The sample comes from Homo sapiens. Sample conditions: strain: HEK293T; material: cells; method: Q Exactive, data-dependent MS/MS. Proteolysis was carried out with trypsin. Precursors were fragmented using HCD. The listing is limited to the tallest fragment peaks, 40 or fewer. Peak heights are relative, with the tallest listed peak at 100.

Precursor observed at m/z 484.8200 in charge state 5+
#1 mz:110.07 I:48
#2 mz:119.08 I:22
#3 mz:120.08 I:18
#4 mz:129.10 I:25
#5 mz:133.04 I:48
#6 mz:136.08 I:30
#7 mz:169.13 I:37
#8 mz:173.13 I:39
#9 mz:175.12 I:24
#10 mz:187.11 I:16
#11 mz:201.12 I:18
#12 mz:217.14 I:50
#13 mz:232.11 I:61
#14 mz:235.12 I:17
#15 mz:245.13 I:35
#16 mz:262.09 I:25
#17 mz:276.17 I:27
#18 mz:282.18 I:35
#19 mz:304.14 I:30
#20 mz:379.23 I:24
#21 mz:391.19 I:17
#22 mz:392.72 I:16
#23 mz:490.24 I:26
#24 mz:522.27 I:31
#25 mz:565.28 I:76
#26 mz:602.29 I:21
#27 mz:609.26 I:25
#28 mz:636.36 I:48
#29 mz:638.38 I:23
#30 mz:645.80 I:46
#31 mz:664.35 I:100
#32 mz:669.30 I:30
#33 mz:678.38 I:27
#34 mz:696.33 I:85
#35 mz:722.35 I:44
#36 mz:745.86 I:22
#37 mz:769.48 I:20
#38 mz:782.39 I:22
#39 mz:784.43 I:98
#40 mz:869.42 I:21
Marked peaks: 175.12 = y1 +R; 522.27 = y4 +PYS; 490.24 = y7^2 +WDR; 602.29 = y9^2 +SH; 645.80 = y10^2 +S; 696.33 = y11^2 +T; 745.86 = y12^2 +V; 669.30 = b6; 609.26 = b11^2; 110.07 = immonium H; 133.04 = immonium C(cam); 136.08 = immonium Y
Putative peptide: M[Oxidation]SPHSLTC[Carbamidomethyl]VTSSHWDRPYSR (strong, 90%)
Calculated monoisotopic mass: 2419.0797 Da
Mass error: -6.7 ppm
Matched intensity: 31%
Bond coverage: 8 of 19
Source protein: Glycine dehydrogenase (decarboxylating), mitochondrial (GLDC, P23378)